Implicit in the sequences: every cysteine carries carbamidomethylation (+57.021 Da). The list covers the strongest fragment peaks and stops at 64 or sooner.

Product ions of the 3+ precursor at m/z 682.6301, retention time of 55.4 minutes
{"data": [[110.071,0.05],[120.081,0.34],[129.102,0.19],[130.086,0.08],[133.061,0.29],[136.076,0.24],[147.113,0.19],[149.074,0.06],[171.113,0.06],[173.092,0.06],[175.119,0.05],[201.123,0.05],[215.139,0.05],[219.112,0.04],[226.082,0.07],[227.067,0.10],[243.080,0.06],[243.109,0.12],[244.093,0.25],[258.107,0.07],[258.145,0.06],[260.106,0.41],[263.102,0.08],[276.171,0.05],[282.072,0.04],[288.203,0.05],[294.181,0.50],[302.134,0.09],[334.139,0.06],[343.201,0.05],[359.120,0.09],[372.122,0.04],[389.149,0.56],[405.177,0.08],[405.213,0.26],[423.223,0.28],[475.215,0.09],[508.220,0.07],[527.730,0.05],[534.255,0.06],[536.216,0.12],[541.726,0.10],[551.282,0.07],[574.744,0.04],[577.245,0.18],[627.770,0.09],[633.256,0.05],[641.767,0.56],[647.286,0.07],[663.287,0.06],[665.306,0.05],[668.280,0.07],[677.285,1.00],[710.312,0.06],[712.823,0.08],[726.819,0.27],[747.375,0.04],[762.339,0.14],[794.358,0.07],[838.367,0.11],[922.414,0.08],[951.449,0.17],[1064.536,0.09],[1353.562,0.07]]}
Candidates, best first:
#1 YQDHLHQCAEAVAFDQN (99%)
Molecular formula: C87H124N26O30S; Precursor error: -0.6 ppm; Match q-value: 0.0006; Measured neutral mass: 2044.868 Da; Peptide ends: one end was not made by the enzyme
Ions assigned:
immonium H 110.071
immonium F 120.081
y1 133.061
immonium Y 136.076
internal-AV 171.113
internal-AF 219.112
y2-H2O 243.109
y2-NH3 244.093
internal-FD 263.102
internal-AFD 334.139
y3-NH3 359.120
b3-H2O 389.149
b8++ 541.726
b9++ 577.245
b10-NH3++ 633.256
b10++ 641.767
b11-H2O++ 668.280
b11++ 677.285
b12++ 726.819
b13++ 762.339
b6 794.358
b7 922.414
b11 1353.562

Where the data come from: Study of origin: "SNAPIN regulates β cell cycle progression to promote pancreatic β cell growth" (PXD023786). Origin (species): Mus musculus. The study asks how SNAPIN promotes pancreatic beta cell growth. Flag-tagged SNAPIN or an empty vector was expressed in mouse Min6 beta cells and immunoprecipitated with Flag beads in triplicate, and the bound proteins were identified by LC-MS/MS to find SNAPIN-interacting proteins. Experimental condition: strain: Min6; material: pancreatic beta cell line cells; treatment: anti-Flag pull-down; extract: Flag immunoprecipitation eluate. Digestion protease: trypsin. Peptides were fragmented with HCD and the spectra were recorded on Orbitrap Fusion Lumos.